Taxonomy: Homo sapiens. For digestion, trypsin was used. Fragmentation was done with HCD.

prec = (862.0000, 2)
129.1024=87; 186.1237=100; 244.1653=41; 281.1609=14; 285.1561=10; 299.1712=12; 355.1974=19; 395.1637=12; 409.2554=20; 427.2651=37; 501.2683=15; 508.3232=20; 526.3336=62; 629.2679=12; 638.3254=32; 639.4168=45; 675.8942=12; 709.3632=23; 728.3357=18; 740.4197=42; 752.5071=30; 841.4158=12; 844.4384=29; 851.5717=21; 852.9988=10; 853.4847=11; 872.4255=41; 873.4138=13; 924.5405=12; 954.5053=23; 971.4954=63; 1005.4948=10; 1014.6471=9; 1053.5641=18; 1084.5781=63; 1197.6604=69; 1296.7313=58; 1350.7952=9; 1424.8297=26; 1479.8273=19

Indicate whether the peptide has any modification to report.
Yes. Modification list: acetylation on the N-terminus.

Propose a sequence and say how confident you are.
[Acetyl]-AGKKVLIVYAHQEPK, almost certain, 99%

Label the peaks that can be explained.
ion	m/z
internal-GK	186.1237
y1-H2O	129.1024
y10	1197.6604
y9	1084.5781
y8	971.4954
b5	526.3336
y11	1296.7313
b6	639.4168
b13^2	740.4197
y2	244.1653
y7	872.4255
b4	427.2651
y5	638.3254
b7	752.5071
y12	1424.8297
y6	709.3632
b8	851.5717
b4-H2O	409.2554
b5-H2O	508.3232
y3-H2O	355.1974
b13	1479.8273
y4	501.2683
b3-H2O	281.1609
b3	299.1712
b12^2	675.8942
precursor-NH3^2	853.4847
precursor-H2O^2	852.9988
b12	1350.7952